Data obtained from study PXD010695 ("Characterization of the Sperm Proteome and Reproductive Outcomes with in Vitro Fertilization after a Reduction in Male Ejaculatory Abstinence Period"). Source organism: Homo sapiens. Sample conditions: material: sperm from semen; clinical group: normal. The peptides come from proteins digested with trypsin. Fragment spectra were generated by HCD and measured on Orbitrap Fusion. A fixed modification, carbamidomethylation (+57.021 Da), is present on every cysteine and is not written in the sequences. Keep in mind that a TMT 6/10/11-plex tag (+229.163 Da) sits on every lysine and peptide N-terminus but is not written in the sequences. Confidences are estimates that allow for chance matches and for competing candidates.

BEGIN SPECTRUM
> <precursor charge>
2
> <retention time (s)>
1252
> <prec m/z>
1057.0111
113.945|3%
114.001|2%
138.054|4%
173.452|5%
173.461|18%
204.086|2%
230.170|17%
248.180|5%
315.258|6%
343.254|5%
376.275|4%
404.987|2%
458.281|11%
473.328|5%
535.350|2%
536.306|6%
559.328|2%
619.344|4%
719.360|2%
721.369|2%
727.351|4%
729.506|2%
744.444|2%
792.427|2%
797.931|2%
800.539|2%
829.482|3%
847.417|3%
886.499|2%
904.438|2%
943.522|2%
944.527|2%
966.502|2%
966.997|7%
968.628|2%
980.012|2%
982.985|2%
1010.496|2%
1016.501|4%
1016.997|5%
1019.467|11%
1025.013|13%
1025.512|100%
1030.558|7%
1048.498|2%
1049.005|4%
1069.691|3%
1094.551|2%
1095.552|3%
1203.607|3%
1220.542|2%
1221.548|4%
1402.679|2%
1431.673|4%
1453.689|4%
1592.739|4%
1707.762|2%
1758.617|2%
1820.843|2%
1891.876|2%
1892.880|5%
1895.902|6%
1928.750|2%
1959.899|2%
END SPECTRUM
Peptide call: IDTCQGDSGGPLM(ox)CK (99%)
PTMs: oxidation on M13
Chemical formula: C80[13C]8H147N21[15N]2O30S3
Intensity explained: 31%
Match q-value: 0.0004
Taxon: Homo sapiens
Neutral mass: 2112.008 Da
What each peak is: 230.170: tag ion | 315.258: a_1 | 343.254: b_1 | 376.275: y_1 | 458.281: b_2 | 536.306: y_2 | 559.328: b_3 | 619.344: y_3-CH4SO | 719.360: b_4 | 829.482: y_5-CH4SO | 847.417: b_5 | 886.499: y_6-CH4SO | 904.438: b_6 | 943.522: y_7-CH4SO | 944.527: y_7-CH4SO isotope | 1019.467: b_7 | 1025.013: parent-CH4SO^2 | 1030.558: y_8-CH4SO | 1048.498: parent-NH3^2 | 1094.551: y_8 | 1220.542: b_10